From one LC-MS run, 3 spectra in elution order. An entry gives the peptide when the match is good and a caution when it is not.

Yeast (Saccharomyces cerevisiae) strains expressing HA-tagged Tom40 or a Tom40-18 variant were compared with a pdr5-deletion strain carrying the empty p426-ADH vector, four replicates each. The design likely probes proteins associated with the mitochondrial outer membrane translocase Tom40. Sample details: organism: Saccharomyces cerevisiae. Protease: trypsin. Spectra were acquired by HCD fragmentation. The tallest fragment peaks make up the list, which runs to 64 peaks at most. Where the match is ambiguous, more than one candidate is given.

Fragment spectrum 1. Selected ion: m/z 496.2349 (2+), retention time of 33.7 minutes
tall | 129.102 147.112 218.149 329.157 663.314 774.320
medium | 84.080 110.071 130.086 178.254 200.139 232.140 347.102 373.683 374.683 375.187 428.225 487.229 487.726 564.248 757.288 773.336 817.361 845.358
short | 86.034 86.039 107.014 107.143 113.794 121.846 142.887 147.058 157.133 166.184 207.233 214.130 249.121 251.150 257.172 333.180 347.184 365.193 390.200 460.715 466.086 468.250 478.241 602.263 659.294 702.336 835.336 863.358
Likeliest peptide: RGN[+0.9840]VC[+71.0371]GDAK [90%]
Matched peaks:
mz,ion
774.32,b7
218.15,y2
329.16,b3
129.10,y1-H2O
147.11,y1
663.31,y6
845.36,b8
428.23,b4
487.73,prec-NH3++
200.14,y2-H2O
130.09,y1-NH3
487.23,prec-H2O++
84.08,immonium K-NH3
757.29,b7-NH3
347.10,C[+71.0371]GD internal
564.25,y5
817.36,y8-H2O
390.20,y4
214.13,b2
659.29,b6
333.18,y3

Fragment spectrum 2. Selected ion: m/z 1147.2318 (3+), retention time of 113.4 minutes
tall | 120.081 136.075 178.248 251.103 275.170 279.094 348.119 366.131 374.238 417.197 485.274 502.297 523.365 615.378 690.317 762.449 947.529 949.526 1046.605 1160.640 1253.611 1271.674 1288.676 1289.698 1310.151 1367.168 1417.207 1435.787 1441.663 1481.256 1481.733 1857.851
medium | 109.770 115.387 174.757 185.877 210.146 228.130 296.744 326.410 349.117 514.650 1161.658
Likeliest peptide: DYSLGATLNNEQITTVDFFQNVNAFLQVGAK, carrying a sodium ion in place of a proton (+21.982 Da) at an undetermined site [90%]
Matched peaks:
mz,ion
947.53,y9
348.12,b3-H2O
279.09,b2
275.17,y3
1160.64,y11
366.13,b3
251.10,a2
374.24,y4
615.38,y6
485.27,y5-NH3
1417.21,y25++
762.45,y7
1441.66,b13
1288.68,y12
136.08,immonium Y
1857.85,b17
1046.61,y10
1435.79,y13
1481.26,y27++
502.30,y5
1271.67,y12-NH3
690.32,b7-H2O
1310.15,y23++
120.08,immonium F
417.20,TTVD internal

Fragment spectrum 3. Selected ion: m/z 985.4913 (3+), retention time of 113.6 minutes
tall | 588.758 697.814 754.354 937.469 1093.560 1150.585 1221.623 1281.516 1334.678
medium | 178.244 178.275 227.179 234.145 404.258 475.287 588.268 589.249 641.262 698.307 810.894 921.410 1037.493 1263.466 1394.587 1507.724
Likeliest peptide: N[+0.9840]M[+15.9949]ITGTSQADC[+71.0371]AILIIAGGVGEFEAGISK [65%]; NM[+15.9949]ITGTSQ[+0.9840]ADC[+71.0371]AILIIAGGVGEFEAGISK [10%]
Matched peaks for the leading candidate:
mz,ion
1150.59,y12
937.47,y9
1221.62,y13
1093.56,y11
1281.52,b12
1334.68,y14
234.15,y2
404.26,y4
1394.59,b13
475.29,y5
921.41,b9